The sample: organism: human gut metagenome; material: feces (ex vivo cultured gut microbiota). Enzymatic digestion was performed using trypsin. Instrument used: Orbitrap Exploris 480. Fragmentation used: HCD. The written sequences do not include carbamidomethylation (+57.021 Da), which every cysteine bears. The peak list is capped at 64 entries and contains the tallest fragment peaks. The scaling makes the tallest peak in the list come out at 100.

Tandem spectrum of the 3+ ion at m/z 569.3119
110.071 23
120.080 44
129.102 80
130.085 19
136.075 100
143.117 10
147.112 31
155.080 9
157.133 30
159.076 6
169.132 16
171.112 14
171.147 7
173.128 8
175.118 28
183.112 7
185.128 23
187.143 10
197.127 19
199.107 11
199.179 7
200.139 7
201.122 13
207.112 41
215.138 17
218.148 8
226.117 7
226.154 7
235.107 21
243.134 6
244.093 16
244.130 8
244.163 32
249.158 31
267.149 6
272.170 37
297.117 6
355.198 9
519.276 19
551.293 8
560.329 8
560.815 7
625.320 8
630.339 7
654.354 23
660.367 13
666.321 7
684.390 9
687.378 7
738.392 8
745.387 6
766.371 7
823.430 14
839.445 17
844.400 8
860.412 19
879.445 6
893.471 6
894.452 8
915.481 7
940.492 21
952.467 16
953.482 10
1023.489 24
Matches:
1. AYVTLDKENALAQAAK, probability 90%
Modified residues: none
Error: +5.4 ppm
Matched intensity: 30%
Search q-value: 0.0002
Interpreted peaks:
  129.102 y1-H2O
  130.085 y1-NH3
  136.075 imm(Y)
  147.112 y1
  200.139 y2-H2O
  201.122 y2-NH3
  207.112 a2
  218.148 y2
  235.107 b2
  915.481 y9